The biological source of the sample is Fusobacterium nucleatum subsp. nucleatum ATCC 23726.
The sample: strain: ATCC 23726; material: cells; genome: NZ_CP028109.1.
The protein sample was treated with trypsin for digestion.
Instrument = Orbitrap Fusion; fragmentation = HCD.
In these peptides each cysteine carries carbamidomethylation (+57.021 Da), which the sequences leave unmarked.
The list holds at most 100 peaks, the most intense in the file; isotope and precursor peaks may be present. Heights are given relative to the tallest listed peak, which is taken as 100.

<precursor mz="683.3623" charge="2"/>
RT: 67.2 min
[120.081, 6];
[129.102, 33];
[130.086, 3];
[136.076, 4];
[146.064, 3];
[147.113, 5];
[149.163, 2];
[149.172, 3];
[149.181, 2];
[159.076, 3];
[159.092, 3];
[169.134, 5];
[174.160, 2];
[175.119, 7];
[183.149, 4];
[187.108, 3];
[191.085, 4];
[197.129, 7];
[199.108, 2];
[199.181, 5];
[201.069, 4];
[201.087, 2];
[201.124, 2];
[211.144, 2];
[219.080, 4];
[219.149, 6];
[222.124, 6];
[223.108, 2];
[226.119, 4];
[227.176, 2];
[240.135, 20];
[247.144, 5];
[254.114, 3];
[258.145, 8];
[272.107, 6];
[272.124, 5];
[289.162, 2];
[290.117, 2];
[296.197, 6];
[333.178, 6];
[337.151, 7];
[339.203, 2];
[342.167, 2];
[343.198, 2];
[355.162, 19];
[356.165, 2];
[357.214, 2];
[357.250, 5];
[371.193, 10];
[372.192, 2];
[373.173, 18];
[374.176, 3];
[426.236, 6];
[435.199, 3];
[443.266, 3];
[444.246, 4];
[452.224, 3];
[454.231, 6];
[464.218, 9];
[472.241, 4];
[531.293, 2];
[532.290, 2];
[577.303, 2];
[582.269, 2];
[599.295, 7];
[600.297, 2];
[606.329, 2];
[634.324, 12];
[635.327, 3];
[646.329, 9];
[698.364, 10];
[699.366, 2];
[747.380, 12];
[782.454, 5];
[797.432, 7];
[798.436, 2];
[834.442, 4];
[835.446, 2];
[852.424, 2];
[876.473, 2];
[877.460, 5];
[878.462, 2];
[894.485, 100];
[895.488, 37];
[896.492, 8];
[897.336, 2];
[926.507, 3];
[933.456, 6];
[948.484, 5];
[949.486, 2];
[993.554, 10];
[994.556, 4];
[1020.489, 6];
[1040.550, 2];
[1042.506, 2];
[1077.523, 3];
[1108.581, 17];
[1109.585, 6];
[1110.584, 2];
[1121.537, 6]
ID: EKDVPVVFYNR
Match confidence: almost certain, 99%
Precursor error: +0.9 ppm; Matched intensity: 58%; Bond coverage: 9 of 10; Protein match: D-galactose/methyl-galactoside binding periplasmic protein MglB (mglB, D5RD12); Residues: 117-127
Explained peaks:
175.119: y1+
289.162: y2+
452.224: y3+
599.295: y4+
698.364: y5+
797.432: y6+
894.485: y7+
993.554: y8+
1108.581: y9+
258.145: b2+
373.173: b3+
472.241: b4+
435.199: y3-NH3+
582.269: y4-NH3+
877.460: y7-NH3+
240.135: b2-H2O+
355.162: b3-H2O+
454.231: b4-H2O+
444.246: a4+
169.134: int VP-CO
197.129: int VP
219.149: int VF-CO
247.144: int VF
296.197: int VPV
343.198: int KDV
443.266: int PVVF
606.329: int PVVFY
120.081: F immonium
136.076: Y immonium
356.165: b3-H2O+ 13C
374.176: b3+ 13C
600.297: y4+ 13C
699.366: y5+ 13C
798.436: y6+ 13C
878.462: y7-NH3+ 13C
895.488: y7+ 13C
896.492: y7+ 13C2
994.556: y8+ 13C
1109.585: y9+ 13C
1110.584: y9+ 13C2
Probable co-eluting peptide: MSAENSIGIMGEK (2+), giving y1+ 147.113, b2+ 219.080, b3+ 290.117, y3+ 333.178, y4+ 464.218, y5+ 577.303, y6+ 634.324, y8+ 834.442, y9+ 948.484, y10+ 1077.523